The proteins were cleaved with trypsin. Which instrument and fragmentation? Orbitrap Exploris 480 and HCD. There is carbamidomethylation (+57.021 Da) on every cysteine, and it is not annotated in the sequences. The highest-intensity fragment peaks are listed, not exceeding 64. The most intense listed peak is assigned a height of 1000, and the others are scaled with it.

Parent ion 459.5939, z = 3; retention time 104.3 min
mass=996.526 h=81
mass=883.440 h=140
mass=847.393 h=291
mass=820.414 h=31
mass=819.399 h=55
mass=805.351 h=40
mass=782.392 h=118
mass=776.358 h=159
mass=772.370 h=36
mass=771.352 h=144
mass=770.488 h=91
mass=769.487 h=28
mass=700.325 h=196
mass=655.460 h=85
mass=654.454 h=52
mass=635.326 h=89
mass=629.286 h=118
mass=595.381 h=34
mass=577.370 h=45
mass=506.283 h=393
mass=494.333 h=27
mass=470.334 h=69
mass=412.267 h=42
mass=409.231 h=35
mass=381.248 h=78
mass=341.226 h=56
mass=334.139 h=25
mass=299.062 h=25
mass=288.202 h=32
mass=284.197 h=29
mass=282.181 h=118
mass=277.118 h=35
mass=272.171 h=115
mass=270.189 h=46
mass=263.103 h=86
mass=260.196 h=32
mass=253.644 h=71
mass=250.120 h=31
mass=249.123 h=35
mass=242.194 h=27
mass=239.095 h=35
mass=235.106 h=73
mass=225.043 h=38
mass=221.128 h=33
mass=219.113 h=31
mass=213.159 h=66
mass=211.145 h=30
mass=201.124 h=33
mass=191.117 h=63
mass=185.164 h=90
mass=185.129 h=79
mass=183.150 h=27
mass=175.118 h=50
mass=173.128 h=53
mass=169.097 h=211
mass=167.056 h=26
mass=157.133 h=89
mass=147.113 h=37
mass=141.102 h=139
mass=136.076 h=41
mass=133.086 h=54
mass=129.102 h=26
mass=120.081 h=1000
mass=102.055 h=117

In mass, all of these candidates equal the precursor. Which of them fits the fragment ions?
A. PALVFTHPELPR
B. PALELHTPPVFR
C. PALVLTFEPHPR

It's C: PALVLTFEPHPR.

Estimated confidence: very strong
Fragment annotation: Imm-E 102.055; Imm-F 120.081; a2 141.102; int(AL-CO) 157.133; b2 169.097; y1 175.118; int(AL) 185.129; int(LV-CO) 185.164; int(LV) 213.159; int(TF-CO) 221.128; int(TF) 249.123; y4 2+ 253.644; y2 272.171; int(FE) 277.118; b3 282.181; int(ALV) 284.197; b4 381.248; y3 409.231; b5 494.333; y4 506.283; b6-H2O 577.370; b6 595.381; y5 635.326; y6 782.392; y7 883.440; y8 996.526